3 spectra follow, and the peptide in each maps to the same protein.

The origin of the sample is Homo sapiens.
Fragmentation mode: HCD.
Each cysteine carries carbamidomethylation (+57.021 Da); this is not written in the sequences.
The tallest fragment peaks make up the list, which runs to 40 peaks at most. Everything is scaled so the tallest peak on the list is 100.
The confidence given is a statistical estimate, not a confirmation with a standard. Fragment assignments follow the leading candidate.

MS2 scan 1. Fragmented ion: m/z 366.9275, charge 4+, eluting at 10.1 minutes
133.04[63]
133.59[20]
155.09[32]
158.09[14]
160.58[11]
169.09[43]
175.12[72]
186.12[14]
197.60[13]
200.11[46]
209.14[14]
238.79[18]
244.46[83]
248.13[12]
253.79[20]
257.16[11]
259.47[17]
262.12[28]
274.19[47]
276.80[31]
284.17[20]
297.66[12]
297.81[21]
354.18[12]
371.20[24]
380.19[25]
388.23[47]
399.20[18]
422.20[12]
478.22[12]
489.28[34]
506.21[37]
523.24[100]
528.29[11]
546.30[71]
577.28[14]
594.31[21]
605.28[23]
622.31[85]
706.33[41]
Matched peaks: 133.04 imm. C(cam), 158.09 y1-NH3, 160.58 b2-NH3^2, 169.09 b2^2, 175.12 y1, 197.60 b3^2, 200.11 b1, 253.79 b6^3, 257.16 y2-NH3, 262.12 b4^2, 274.19 y2, 371.20 y3-NH3, 380.19 b6^2, 388.23 y3, 422.20 y7^2, 489.28 y4, 506.21 b4-NH3, 523.24 b4, 528.29 y5-H2O, 546.30 y5, 594.31 a5, 605.28 b5-NH3, 622.31 b5, 706.33 y6
Call: [Carbamyl]-RHGEVHCGTNVR [0.99]

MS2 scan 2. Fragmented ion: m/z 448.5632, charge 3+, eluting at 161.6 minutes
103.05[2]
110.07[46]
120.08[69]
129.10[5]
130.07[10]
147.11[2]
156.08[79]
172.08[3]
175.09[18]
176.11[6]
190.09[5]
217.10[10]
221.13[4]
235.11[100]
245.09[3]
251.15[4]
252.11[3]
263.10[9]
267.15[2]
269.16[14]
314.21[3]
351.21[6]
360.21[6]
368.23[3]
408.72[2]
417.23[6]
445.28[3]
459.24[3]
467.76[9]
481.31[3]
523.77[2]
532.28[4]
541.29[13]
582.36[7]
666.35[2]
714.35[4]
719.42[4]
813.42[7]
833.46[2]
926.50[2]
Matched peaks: 110.07 imm. H, 120.08 imm. F, 156.08 y1, 235.11 a2, 245.09 b2-H2O, 251.15 y2-H2O, 252.11 int NH, 263.10 b2, 269.16 y2, 314.21 int TLV, 351.21 y6-H2O^2, 360.21 y6^2, 368.23 y3, 408.72 y7-NH3^2, 417.23 y7^2, 459.24 y8-NH3^2, 467.76 y8^2, 481.31 y4, 532.28 y9-H2O^2, 541.29 y9^2, 582.36 y5, 719.42 y6, 833.46 y7
Call: DFFTNHTLVLH [0.99]

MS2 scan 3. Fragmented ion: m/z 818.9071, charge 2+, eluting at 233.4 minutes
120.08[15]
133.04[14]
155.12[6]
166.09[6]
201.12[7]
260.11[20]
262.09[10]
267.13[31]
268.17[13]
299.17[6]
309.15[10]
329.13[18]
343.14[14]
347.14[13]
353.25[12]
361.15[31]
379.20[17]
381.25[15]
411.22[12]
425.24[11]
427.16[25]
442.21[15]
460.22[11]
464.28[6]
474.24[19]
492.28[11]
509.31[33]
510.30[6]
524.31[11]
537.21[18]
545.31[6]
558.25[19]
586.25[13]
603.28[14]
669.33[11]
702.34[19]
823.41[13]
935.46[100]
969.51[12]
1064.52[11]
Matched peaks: 120.08 imm. F, 133.04 imm. C(cam), 166.09 y1, 201.12 int SL, 260.11 b2, 262.09 int CT, 267.13 y2, 268.17 int PLG, 299.17 int GLQ, 329.13 b3-H2O, 343.14 int CSL-H2O, 347.14 b3, 361.15 int CSL, 381.25 int PLGL, 427.16 y3, 442.21 b4-H2O, 460.22 b4, 474.24 int CSLL, 509.31 int PLGLQ, 537.21 y4-H2O, 669.33 int PLGLQC, 702.34 b6, 935.46 y8, 969.51 b9, 1064.52 y9
Call: VCSLLEPLGLQCTF [0.99]

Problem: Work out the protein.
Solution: Protein-arginine deiminase type-4 (PADI4, Q9UM07).

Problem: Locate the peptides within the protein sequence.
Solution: DFFTNHTLVLH (192-202), VCSLLEPLGLQCTF (616-629), RHGEVHCGTNVR (639-650).

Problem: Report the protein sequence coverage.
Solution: The peptides include 37 of the 663 residues of the protein (6%).